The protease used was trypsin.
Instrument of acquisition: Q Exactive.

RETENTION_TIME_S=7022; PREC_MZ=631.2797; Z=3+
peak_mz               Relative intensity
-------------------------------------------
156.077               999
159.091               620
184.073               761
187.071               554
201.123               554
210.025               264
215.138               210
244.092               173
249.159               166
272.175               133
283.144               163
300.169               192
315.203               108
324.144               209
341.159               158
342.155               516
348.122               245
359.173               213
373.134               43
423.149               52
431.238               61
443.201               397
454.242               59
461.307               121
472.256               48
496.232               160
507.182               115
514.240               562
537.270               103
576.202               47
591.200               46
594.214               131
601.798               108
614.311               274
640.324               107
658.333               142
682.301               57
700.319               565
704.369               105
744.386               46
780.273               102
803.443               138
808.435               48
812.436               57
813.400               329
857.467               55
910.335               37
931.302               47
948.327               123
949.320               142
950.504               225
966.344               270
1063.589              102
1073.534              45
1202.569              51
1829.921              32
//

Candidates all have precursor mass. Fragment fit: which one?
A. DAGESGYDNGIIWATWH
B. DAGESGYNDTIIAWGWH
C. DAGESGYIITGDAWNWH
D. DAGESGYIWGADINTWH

Answer: A
Matching the b and y ions to the spectrum gives 10 for A, 5 for B, 5 for C and 6 for D.

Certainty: high, 99%
Fragment matches:
156.077: y1
159.091: imm W
700.319: y5
514.240: y4
187.071: b2
342.155: y2
443.201: y3
813.400: y6
966.344: b10
359.173: WAT internal
324.144: y2-H2O
300.169: IW internal
244.092: b3
496.232: y4-H2O
341.159: WAT-H2O internal
949.320: b10-NH3
272.175: IW-CO internal
948.327: b10-H2O
682.301: y5-H2O
423.149: SGYD internal
472.256: IWAT internal
373.134: b4